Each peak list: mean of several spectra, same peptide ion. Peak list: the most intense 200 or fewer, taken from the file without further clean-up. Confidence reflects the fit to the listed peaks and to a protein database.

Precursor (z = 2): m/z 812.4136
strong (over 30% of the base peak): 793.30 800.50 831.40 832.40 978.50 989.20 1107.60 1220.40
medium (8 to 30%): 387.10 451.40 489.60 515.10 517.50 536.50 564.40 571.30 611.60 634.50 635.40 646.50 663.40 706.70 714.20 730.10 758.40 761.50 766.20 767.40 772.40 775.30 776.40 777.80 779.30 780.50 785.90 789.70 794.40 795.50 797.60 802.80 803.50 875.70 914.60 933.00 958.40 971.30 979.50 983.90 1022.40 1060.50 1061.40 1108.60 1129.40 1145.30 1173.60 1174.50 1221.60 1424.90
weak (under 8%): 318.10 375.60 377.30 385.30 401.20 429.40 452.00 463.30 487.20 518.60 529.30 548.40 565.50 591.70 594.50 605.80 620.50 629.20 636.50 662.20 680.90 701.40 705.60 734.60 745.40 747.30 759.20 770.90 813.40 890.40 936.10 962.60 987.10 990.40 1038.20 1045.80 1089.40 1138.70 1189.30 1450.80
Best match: AQGFIEFPVALEM(ox)R
Probability correct: 99%
Modifications: oxidation on M13 | Elemental formula: C74H114N18O21S | Intensity explained: 52% | Backbone bonds with an ion: 9 of 13 | From protein: Hydroxamate-type ferrichrome siderophore peptide synthetase (sib1, Q9P7T1) | Protein positions: 2633-2646 | Residues whose order the peaks leave open: A1-Q2, G3-F4, E12-R14
Explained peaks: 387.10 b4-NH3; 451.40 y3; 517.50 b5; 518.60 b5 M+1; 564.40 y4; 565.50 y4 M+1; 629.20 b6-NH3; 635.40 y5; 636.50 y5 M+1; 646.50 b6; 775.30 b7-H2O; 776.40 b7-NH3; 793.30 b7; 794.40 b7 M+1; 803.50 precursor-H2O 2+; 831.40 y7; 832.40 y7 M+1; 890.40 b8; 978.50 y8; 979.50 y8 M+1; 989.20 b9; 1060.50 b10; 1061.40 b10 M+1; 1089.40 y9-H2O; 1107.60 y9; 1108.60 y9 M+1; 1173.60 b11; 1174.50 b11 M+1; 1220.40 y10; 1221.60 y10 M+1; 1424.90 y12

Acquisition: The sample was sourced from Schizosaccharomyces pombe. Fragmented using CID. Fragment m/z values are accurate only to about 0.5.